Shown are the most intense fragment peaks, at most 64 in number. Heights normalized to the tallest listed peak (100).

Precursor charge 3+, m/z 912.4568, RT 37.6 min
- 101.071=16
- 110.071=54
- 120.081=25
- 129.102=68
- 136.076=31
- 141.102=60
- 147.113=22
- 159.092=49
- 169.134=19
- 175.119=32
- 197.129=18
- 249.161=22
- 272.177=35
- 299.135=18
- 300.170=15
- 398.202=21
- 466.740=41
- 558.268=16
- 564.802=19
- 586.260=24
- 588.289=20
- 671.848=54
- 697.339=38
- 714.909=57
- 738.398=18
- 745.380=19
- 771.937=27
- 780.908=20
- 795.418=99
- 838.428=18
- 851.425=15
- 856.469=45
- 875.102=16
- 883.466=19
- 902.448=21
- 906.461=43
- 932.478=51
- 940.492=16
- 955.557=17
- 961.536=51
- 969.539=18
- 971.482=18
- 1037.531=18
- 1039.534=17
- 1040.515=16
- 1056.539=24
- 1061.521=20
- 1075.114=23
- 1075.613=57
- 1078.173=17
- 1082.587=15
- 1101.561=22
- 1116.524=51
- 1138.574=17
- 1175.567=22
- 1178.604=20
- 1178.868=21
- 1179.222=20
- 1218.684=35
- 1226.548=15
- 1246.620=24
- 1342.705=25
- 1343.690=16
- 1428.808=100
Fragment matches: 175.119 y1 +R, 738.398 y6, 795.418 y7 +G, 932.478 y8 +H, 466.740 y8^2, 1061.521 y9 +E, 1175.567 y10 +N, 588.289 y10^2, 1246.620 y11 +A, 697.339 y12^2 +F, 564.802 b9^2, 1342.705 b11 +VD, 671.848 b11^2, 745.380 b12^2 +F, 780.908 b13^2 +A, 902.448 b15^2 +NE, 851.425 b7-NH3, 906.461 precursor-H2O^3, 110.071 imm H, 120.081 imm F
Proposed sequence: IAEFHNRFLVDFANEHGATFMLR
Confidence: 90%
PTMs: none
Chemical formula: C125H183N35O33S
Matched intensity: 35%
Bond coverage: 9 of 22
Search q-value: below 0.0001
Species: Akkermansia muciniphila
Precursor neutral mass: 2734.349 Da

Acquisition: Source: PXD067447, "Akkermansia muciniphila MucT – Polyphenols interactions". The sample was sourced from Akkermansia muciniphila ATCC BAA-835. The sample: strain: MucT (ATCC BAA-835); material: cells; medium: basal medium; treatment: vehicle control; time: 12 h. Digested with trypsin. The spectra come from Orbitrap Exploris 480, and fragmentation was by HCD.